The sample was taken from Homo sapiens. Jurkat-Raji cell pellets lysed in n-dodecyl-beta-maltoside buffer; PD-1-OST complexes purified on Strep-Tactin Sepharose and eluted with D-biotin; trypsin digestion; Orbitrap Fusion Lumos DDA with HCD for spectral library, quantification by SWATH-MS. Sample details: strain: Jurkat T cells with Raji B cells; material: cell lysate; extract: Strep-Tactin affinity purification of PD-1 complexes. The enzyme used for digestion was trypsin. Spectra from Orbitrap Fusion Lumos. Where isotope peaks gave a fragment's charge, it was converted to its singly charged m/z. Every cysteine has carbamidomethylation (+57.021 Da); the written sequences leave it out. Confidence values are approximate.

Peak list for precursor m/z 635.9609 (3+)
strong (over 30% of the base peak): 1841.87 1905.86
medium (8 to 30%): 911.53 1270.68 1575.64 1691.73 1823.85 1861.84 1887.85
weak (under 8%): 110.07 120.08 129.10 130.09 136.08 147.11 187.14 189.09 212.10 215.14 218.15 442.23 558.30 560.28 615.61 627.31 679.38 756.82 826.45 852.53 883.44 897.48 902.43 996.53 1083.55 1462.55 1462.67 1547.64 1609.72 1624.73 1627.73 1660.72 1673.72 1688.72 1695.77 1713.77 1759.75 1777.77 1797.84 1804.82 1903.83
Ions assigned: 147.11 [y1 +K], 218.15 [y2 +A], 902.43 [y7], 1462.67 [y11], 1691.73 [y13 +ND], 1804.82 [y14 +L], 215.14 [b2 +TL], 1462.55 [b11], 1575.64 [b12 +L], 1688.72 [b13 +I], 1759.75 [b14 +A], 129.10 [y1-H2O], 130.09 [y1-NH3], 1627.73 [y13-CH4SO], 1673.72 [y13-H2O], 1624.73 [b13-CH4SO], 1695.77 [b14-CH4SO], 187.14 [a2], 1547.64 [a12], 1660.72 [a13], 1905.86 [p], 136.08 [immonium Y]
Possible sequences: {"TLNDM[+15.9949]RQEYEQLIAK, carrying a calcium ion in place of two protons (+37.947 Da) at an undetermined site": 0.90}
Protein match: Keratin, type I cytoskeletal 9 (KRT9, P35527)
Protein positions: 322-336
Species: Homo sapiens